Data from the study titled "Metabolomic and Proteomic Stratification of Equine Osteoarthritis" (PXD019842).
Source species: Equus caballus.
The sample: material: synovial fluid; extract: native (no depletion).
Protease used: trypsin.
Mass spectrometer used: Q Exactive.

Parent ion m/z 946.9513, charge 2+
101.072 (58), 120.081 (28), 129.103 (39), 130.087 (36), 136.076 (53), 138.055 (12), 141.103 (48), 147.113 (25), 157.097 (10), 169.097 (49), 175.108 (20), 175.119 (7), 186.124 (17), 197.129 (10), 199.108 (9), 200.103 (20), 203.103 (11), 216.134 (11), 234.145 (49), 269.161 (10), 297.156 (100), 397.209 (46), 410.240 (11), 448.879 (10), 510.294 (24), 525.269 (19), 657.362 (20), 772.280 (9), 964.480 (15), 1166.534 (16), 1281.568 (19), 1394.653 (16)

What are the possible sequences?
TTPAQLDSDGSYFLYSK 99%

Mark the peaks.
* 101.072 = imm(Q)
* 120.081 = imm(F)
* 129.103 = y1-H2O
* 130.087 = y1-NH3
* 136.076 = imm(Y)
* 141.103 = internal PA-CO
* 147.113 = y1
* 169.097 = internal PA
* 175.108 = a2
* 199.108 = internal TP
* 200.103 = internal AQ
* 203.103 = b2
* 216.134 = y2-H2O
* 234.145 = y2
* 297.156 = internal PAQ
* 397.209 = y3
* 410.240 = internal PAQL
* 510.294 = y4
* 525.269 = internal PAQLD
* 657.362 = y5
* 964.480 = y8
* 1166.534 = y10
* 1281.568 = y11
* 1394.653 = y12

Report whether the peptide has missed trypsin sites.
The peptide contains none.

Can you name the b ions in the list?
b2.